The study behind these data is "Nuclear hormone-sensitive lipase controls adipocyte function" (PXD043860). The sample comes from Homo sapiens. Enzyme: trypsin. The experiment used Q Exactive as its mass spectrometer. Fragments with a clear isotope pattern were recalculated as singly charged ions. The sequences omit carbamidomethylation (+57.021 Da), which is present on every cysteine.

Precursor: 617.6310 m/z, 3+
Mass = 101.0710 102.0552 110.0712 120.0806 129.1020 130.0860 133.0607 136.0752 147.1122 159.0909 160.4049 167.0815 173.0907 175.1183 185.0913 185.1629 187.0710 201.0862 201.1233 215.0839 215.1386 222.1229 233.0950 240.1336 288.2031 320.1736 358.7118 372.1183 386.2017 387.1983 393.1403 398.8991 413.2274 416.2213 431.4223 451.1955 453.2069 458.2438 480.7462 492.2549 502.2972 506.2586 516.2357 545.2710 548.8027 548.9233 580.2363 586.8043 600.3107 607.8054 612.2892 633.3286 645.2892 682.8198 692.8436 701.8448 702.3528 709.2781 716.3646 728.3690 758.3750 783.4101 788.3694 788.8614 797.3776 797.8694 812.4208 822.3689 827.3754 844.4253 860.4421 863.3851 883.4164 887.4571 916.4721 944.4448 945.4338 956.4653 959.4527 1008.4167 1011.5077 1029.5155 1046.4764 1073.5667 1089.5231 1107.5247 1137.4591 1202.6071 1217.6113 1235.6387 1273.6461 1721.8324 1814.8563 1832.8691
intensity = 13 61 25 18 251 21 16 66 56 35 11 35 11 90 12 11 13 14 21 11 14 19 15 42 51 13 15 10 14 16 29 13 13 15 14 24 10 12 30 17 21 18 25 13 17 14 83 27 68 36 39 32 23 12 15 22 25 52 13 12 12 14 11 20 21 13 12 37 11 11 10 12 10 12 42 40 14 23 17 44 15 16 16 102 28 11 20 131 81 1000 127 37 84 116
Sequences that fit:
* EKQTKVEGELEEM(+15.99)ER (confidence 99%)
Mods: oxidation on M13
Formula: C75H127N21O31S
Calculated monoisotopic mass: 1849.8728 Da
Precursor error: -0.9 ppm
Matched intensity: 18%
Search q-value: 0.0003
Protein match: Myosin-10 (MYH10, P35580)
Residues: 866-880
Taxon: Homo sapiens
Precursor neutral mass: 1849.871 Da
Stretches of unproven order: K5-V6, G8-E9, M13-E14
Peak assignments: imm Q 101.0710 | a1+ 102.0552 | y1+ 175.1183 | b3-NH3++ 185.0913 | b2-H2O+ 240.1336 | b3+ 386.2017 | y3-CH4SO+ 387.1983 | b7-H2O++ 413.2274 | y3+ 451.1955 | b9-H2O++ 506.2586 | y4-CH4SO+ 516.2357 | y4+ 580.2363 | y11++ 682.8198 | y5+ 709.2781 | y13-H2O++ 788.3694 | y13-NH3++ 788.8614 | y13++ 797.3776 | y6+ 822.3689 | y8+ 1008.4167 | b9-H2O+ 1011.5077 | b9+ 1029.5155 | y9+ 1137.4591 | y14+ 1721.8324